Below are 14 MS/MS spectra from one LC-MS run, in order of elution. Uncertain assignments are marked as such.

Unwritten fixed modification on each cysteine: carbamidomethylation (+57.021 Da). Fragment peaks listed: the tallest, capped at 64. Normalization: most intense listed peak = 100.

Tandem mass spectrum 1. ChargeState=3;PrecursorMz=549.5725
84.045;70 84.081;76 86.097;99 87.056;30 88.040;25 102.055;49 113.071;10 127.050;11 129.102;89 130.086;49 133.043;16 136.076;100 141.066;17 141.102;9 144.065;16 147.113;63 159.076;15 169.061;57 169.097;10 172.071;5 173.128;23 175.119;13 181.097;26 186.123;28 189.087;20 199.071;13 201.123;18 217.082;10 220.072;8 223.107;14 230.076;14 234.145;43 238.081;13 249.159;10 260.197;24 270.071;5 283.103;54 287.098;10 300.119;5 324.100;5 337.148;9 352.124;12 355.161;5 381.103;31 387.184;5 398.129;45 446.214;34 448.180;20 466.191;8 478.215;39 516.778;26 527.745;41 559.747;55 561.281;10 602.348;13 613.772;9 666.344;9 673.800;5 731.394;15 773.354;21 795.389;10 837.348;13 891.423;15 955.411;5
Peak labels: 147.113 [y1 +K] | 234.145 [y2 +S] | 666.344 [y5 +M(+15.99)K(+28.03)E] | 795.389 [y6 +E] | 955.411 [y7 +C] | 478.215 [y7²⁺] | 559.747 [y8²⁺ +Y] | 673.800 [y10²⁺ +DL] | 129.102 [y1-H2O] | 130.086 [y1-NH3] | 602.348 [y5-CH4SO] | 731.394 [y6-CH4SO] | 891.423 [y7-CH4SO] | 446.214 [y7-CH4SO²⁺] | 527.745 [y8-CH4SO²⁺] | 169.061 [b2-H2O] | 283.103 [b3-H2O] | 398.129 [b4-H2O] | 102.055 [a1] | 159.076 [a2] | 172.071 [int. GN] | 189.087 [int. ES-CO] | 199.071 [int. ES-H2O] | 217.082 [int. ES] | 230.076 [int. ND] | 287.098 [int. GND] | 324.100 [int. YC] | 84.045 [E-H2O immonium] | 84.081 [K-NH3 immonium] | 86.097 [L/I immonium] | 87.056 [N immonium] | 88.040 [D immonium] | 133.043 [C(cam) immonium] | 136.076 [Y immonium]
Call: EGNDLYCEM(+15.99)K(+28.03)ESK, probability 85%
Mods: oxidation on M9 and dimethylation on K10
Formula: C67H107N17O27S2
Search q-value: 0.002
Organism: Phaeocystis antarctica
Observed mass: 1645.696 Da

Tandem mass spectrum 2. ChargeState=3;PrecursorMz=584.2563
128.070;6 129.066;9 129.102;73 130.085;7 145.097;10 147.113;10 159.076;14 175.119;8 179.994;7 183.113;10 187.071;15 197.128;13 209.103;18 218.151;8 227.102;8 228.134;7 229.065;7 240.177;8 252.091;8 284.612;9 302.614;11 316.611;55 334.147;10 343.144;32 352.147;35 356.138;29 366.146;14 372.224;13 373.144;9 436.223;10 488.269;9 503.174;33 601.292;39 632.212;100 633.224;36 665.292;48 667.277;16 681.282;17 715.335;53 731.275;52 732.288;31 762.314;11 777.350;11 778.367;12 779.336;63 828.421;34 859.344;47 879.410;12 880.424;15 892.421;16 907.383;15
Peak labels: 147.113 [y1 +K] | 218.151 [y2 +A] | 145.097 [y3²⁺ +A] | 436.223 [y4 +M(+15.99)] | 665.292 [y7 +GGD] | 779.336 [y8 +N] | 892.421 [y9 +I] | 209.103 [b2 +AH] | 503.174 [b4 +M(+31.99)M] | 252.091 [b4²⁺] | 632.212 [b5 +E] | 316.611 [b5²⁺] | 731.275 [b6 +V] | 366.146 [b6²⁺] | 859.344 [b7 +Q] | 129.102 [y1-H2O] | 130.085 [y1-NH3] | 372.224 [y4-CH4SO] | 601.292 [y7-CH4SO] | 715.335 [y8-CH4SO] | 762.314 [y8-NH3] | 828.421 [y9-CH4SO] | 228.134 [int. VQ]
Call: AHM(+31.99)MEVQINGGDM(+15.99)AAK, probability 45%; alternatively AHMM(+31.99)EVQINGGDM(+15.99)AAK, probability 45%
Organism: Phaeocystis antarctica
Observed mass: 1749.747 Da

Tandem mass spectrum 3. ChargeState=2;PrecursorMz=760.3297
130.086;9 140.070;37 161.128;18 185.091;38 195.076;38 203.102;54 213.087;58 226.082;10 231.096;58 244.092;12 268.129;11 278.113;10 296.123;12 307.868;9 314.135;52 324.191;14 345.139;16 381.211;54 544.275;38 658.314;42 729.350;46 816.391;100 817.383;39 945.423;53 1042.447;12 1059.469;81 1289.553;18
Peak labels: none
Call: none found
Observed mass: 1518.645 Da

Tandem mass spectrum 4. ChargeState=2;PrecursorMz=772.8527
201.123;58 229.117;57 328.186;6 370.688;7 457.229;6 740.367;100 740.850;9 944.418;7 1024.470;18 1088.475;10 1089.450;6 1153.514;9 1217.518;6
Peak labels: 740.367 [y8] | 370.688 [y8²⁺] | 944.418 [y10 +GM(+15.99)] | 1088.475 [y12 +GS] | 1217.518 [y13 +E] | 229.117 [b2 +DI] | 328.186 [b3 +V] | 457.229 [b4 +E] | 1153.514 [y13-CH4SO] | 201.123 [a2] | 740.850 [precursor-CH4SO²⁺]
Call: DIVEGSGM(+15.99)PPSGP(+15.99)GGR, probability 35%
Observed mass: 1543.691 Da

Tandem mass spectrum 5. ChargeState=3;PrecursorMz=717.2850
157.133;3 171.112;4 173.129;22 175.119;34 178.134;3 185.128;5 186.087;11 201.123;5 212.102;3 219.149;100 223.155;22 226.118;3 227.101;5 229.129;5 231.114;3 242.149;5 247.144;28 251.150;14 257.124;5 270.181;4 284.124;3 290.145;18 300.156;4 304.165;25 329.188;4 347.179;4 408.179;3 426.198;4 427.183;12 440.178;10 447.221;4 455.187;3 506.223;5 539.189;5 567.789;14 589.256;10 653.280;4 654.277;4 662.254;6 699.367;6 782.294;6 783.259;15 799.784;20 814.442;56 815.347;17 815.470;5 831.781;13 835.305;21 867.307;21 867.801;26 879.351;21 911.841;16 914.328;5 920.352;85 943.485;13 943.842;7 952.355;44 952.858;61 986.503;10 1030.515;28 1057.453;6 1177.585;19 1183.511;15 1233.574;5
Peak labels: 175.119 [y1 +R] | 290.145 [y2 +D] | 506.223 [y4 +SE] | 782.294 [y6 +EM(+15.99)] | 879.351 [y7 +P] | 440.178 [y7²⁺] | 831.781 [y13²⁺] | 867.307 [y14²⁺ +A] | 952.355 [y16²⁺ +GL] | 247.144 [b2 +FV] | 304.165 [b3 +G] | 589.256 [y5-CH4SO] | 815.347 [y7-CH4SO] | 408.179 [y7-CH4SO²⁺] | 1057.453 [y9-CH4SO] | 799.784 [y13-CH4SO²⁺] | 835.305 [y14-CH4SO²⁺] | 920.352 [y16-CH4SO²⁺] | 943.842 [y16-NH3²⁺] | 229.129 [b2-H2O] | 219.149 [a2] | 242.149 [int. GLA] | 270.181 [int. VGL] | 455.187 [int. DNQP] | 867.801 [y14²⁺ iso1] | 952.858 [y16²⁺ iso1]
Call: FVGLACDEDNQPEM(+15.99)SEDR plus a sodium ion in place of a proton (+21.982 Da), site not determined, probability 90%
Organism: Phaeocystis antarctica
Observed mass: 2148.833 Da

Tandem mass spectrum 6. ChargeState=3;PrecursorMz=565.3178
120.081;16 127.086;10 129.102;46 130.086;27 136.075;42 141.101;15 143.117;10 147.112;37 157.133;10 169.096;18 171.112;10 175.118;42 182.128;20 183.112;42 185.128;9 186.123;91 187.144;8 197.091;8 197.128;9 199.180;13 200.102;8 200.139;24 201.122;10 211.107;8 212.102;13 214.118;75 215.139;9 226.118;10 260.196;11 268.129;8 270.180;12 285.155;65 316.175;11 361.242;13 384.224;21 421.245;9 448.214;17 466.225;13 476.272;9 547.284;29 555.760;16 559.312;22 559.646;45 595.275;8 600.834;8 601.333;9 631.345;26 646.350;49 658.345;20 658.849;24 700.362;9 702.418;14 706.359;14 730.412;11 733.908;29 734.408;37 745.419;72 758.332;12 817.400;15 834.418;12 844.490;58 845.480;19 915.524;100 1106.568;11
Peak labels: 147.112 [y1 +K] | 260.196 [y2 +I] | 361.242 [y3 +T] | 476.272 [y4 +D] | 706.359 [y6 +TE] | 834.418 [y7 +Q] | 733.908 [y12²⁺] | 129.102 [y1-H2O] | 130.086 [y1-NH3] | 817.400 [y7-NH3] | 211.107 [b2-NH3] | 631.345 [b5-NH3] | 316.175 [b5-NH3²⁺] | 730.412 [b6-NH3] | 600.834 [b10-H2O²⁺] | 658.345 [b11-H2O²⁺] | 200.139 [a2] | 559.312 [precursor-H2O³⁺] | 559.646 [precursor-NH3³⁺] | 421.245 [int. SYK(+42.05)] | 136.075 [Y immonium] | 601.333 [b10-H2O²⁺ iso1] | 658.849 [b11-H2O²⁺ iso1] | 734.408 [y12²⁺ iso1]
Call: QVSYK(+42.05)VIQTEDTIK, probability 85%
Mods: trimethylation on K5
Formula: C76H128N18O25
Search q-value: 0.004
Organism: Phaeocystis antarctica
Observed mass: 1692.932 Da

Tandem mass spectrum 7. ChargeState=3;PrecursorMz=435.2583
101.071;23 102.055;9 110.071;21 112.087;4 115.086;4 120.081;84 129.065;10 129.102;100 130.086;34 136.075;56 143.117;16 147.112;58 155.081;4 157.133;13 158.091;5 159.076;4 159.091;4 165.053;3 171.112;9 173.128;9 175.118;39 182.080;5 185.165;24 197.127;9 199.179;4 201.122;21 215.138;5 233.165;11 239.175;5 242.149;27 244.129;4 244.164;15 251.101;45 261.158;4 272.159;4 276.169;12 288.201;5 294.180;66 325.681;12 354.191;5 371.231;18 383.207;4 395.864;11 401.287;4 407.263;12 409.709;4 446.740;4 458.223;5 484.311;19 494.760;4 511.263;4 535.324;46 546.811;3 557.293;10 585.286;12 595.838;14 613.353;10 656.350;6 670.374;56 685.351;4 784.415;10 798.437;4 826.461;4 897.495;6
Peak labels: 147.112 [y1 +K] | 294.180 [y2 +F] | 407.263 [y3 +I] | 535.324 [y5 +GA] | 595.838 [y11²⁺] | 484.311 [b4] | 613.353 [b5 +E] | 670.374 [b6 +G] | 826.461 [b8 +VG] | 897.495 [b9 +A] | 129.102 [y1-H2O] | 130.086 [y1-NH3] | 276.169 [y2-H2O] | 185.165 [a2] | 101.071 [int. GA-CO] | 129.065 [int. GA] | 233.165 [int. IF-CO] | 242.149 [int. GAI] | 244.164 [int. K(+28.03)D-CO] | 261.158 [int. IF] | 272.159 [int. K(+28.03)D] | 458.223 [int. K(+28.03)DEG] | 102.055 [E immonium] | 120.081 [F immonium]
Call: IVK(+28.03)DEGVGAIFK, probability 85%
Mods: dimethylation on K3
Formula: C61H102N14O17
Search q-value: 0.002
Organism: Phaeocystis antarctica
Observed mass: 1302.753 Da

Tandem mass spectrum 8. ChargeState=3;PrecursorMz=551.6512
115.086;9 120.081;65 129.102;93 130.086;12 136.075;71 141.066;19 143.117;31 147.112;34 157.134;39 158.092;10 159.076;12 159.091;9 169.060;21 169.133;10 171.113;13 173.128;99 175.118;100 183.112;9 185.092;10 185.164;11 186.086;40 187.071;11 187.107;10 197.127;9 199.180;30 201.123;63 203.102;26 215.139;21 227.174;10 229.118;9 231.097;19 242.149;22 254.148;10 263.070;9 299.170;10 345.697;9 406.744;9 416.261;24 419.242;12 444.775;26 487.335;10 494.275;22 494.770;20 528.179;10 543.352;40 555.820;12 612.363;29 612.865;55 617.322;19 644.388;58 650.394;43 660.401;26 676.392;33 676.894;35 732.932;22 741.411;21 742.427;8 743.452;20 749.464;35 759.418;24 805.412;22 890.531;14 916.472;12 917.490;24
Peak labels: 175.118 [y1 +R] | 416.261 [y3 +QL] | 555.820 [y9²⁺] | 612.363 [y10²⁺ +L] | 676.392 [y11²⁺ +Q] | 732.932 [y12²⁺ +L] | 186.086 [b2 +AN] | 299.170 [b3 +L] | 169.060 [b2-NH3] | 158.092 [a2] | 612.865 [y10²⁺ iso1] | 676.894 [y11²⁺ iso1]
Call: ANLQLVNRPIDQLR selected as M+3, probability 75%; alternatively ANLQ(+0.98)LVNRPIDQLR selected as M+2, probability 5%; alternatively AN(+0.98)LQLVNRPIDQLR selected as M+2, probability 5%
Organism: Phaeocystis antarctica
Observed mass: 1651.932 Da (M+3 peak)

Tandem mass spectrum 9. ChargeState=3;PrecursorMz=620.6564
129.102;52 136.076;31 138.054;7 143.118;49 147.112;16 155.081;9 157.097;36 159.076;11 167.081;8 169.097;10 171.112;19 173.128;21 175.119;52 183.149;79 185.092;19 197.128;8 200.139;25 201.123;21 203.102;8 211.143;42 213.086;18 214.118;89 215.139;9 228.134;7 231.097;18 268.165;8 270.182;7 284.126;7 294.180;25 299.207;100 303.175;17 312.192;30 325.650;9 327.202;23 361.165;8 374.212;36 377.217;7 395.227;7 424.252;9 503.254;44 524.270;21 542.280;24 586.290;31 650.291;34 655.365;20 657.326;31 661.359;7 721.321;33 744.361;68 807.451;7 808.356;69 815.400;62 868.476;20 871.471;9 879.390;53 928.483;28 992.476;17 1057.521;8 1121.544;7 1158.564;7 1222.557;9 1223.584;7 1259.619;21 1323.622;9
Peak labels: 175.119 [y1 +R] | 303.175 [y2 +Q] | 374.212 [y3 +A] | 503.254 [y4 +E] | 650.291 [y5 +M(+15.99)] | 325.650 [y5²⁺] | 721.321 [y6 +A] | 361.165 [y6²⁺] | 808.356 [y7 +S] | 879.390 [y8 +A] | 992.476 [y9 +L] | 1121.544 [y10 +E] | 1222.557 [y11 +T] | 1323.622 [y12 +T] | 157.097 [b2 +VG] | 214.118 [b3 +G] | 327.202 [b4 +I] | 424.252 [b5 +P] | 868.476 [b9] | 586.290 [y5-CH4SO] | 657.326 [y6-CH4SO] | 744.361 [y7-CH4SO] | 928.483 [y9-CH4SO] | 1057.521 [y10-CH4SO] | 1158.564 [y11-CH4SO] | 1259.619 [y12-CH4SO] | 815.400 [y15-NH3²⁺] | 129.102 [a2] | 299.207 [a4] | 143.118 [int. GI-CO] | 159.076 [int. AS] | 171.112 [int. GI] | 183.149 [int. IP-CO] | 185.092 [int. TT-H2O] | 197.128 [int. IT-H2O] | 203.102 [int. TT] | 211.143 [int. IP] | 213.086 [int. TE-H2O] | 215.139 [int. IT] | 228.134 [int. GGI] | 231.097 [int. TE] | 268.165 [int. GIP] | 294.180 [int. PIT-H2O] | 312.192 [int. PIT] | 542.280 [int. PITTE] | 655.365 [int. PITTEL]
Call: VGGIPITTELASAM(+15.99)EAQR, probability 75%
Observed mass: 1858.947 Da

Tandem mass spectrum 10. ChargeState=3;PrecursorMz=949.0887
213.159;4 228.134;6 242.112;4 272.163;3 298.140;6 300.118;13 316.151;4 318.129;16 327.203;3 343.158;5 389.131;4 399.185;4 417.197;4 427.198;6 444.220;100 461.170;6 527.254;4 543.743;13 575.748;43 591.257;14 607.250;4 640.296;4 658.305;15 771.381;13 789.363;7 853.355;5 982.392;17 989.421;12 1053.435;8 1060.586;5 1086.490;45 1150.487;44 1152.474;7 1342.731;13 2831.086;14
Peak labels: 444.220 [y4] | 591.257 [y5 +M(+15.99)] | 853.355 [y7 +M(+31.99)V] | 982.392 [y8 +E] | 1053.435 [y9 +A] | 1150.487 [y10 +P] | 575.748 [y10²⁺] | 318.129 [b3 +TTD] | 417.197 [b4 +V] | 427.198 [y4-NH3] | 527.254 [y5-CH4SO] | 1086.490 [y10-CH4SO] | 300.118 [b3-H2O] | 399.185 [b4-H2O] | 658.305 [b7-H2O] | 771.381 [b8-H2O] | 213.159 [int. IV] | 228.134 [int. VQ] | 242.112 [int. GSP] | 272.163 [int. GTI] | 298.140 [int. PAE] | 316.151 [int. TDV] | 389.131 [int. TGDD] | 461.170 [int. PAEM(+31.99)]
Call: TTDVTGTIVQFTGDDGSPAEM(+31.99)VM(+15.99)PGDR, probability 40%
Observed mass: 2844.244 Da

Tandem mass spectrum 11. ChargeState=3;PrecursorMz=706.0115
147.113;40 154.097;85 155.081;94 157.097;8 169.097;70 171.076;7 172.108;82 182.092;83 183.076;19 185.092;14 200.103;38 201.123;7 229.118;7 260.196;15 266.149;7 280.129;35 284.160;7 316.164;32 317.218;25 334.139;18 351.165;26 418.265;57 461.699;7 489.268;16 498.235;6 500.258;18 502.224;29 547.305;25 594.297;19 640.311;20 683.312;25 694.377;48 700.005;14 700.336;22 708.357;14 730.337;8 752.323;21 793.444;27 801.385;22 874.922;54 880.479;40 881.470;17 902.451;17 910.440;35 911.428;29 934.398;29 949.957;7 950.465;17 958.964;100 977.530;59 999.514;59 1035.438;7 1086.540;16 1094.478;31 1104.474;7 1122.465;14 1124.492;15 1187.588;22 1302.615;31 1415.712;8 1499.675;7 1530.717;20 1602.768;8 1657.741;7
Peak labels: none
Call: unassigned
Observed mass: 2115.013 Da

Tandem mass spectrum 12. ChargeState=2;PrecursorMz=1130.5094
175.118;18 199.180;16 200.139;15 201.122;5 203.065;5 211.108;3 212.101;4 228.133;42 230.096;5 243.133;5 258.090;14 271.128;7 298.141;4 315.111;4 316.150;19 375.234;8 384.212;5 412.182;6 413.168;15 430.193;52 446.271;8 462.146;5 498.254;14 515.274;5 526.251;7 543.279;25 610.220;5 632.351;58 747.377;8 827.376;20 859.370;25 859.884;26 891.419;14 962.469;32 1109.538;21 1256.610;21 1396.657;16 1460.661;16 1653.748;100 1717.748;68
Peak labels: none
Call: not identified
Observed mass: 2259.004 Da

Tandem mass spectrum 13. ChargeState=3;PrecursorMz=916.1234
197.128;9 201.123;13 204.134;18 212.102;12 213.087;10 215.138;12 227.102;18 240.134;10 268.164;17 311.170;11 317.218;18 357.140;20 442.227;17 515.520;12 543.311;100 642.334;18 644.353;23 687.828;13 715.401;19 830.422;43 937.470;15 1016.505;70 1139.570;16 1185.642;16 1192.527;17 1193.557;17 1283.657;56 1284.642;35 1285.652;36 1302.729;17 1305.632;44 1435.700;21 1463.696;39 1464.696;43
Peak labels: 204.134 [y2 +GK] | 317.218 [y3 +I] | 543.311 [y5 +PE] | 644.353 [y6 +T] | 715.401 [y7 +A] | 830.422 [y8 +D] | 1016.505 [y9 +W] | 1283.657 [y12 +PAV] | 642.334 [y12²⁺] | 357.140 [b4] | 1192.527 [b12] | 1305.632 [b13 +L] | 1463.696 [b15 +SA] | 937.470 [b10-NH3] | 1435.700 [a15] | 201.123 [int. LS] | 213.087 [int. PD] | 227.102 [int. PE] | 240.134 [int. APA] | 268.164 [int. PAV] | 1464.696 [b15 iso1]
Call: SPDGIANLVSTDLSAPAVWDATPEIGK, carrying a sodium ion in place of a proton (+21.982 Da) at an undetermined site, probability 40%
Observed mass: 2745.348 Da

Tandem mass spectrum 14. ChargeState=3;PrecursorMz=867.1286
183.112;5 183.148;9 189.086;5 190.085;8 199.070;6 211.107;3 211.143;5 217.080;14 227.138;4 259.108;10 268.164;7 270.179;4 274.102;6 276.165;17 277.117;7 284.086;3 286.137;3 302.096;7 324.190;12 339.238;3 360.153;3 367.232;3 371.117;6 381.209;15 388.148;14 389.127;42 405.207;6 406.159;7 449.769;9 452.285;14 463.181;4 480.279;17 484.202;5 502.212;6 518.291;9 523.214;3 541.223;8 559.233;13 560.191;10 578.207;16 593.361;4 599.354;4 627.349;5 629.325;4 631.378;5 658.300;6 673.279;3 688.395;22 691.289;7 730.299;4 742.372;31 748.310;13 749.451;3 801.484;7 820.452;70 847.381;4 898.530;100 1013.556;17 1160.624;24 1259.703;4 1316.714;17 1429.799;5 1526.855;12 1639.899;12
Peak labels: none
Call: no peptide assigned
Observed mass: 2598.364 Da

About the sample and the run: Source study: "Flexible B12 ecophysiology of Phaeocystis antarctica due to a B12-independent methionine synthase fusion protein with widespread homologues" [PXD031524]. The biological source of the sample is Phaeocystis antarctica. The study examines how the Antarctic haptophyte Phaeocystis antarctica responds to a matrix of iron and vitamin B12 conditions, testing whether it requires B12. Cultures were analysed by label-free shotgun proteomics with proteogenomics, which detected a B12-independent methionine synthase fusion protein (MetE-fusion). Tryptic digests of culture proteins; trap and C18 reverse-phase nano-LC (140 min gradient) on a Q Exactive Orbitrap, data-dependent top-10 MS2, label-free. Digestion enzyme: trypsin. Instrument | Q Exactive.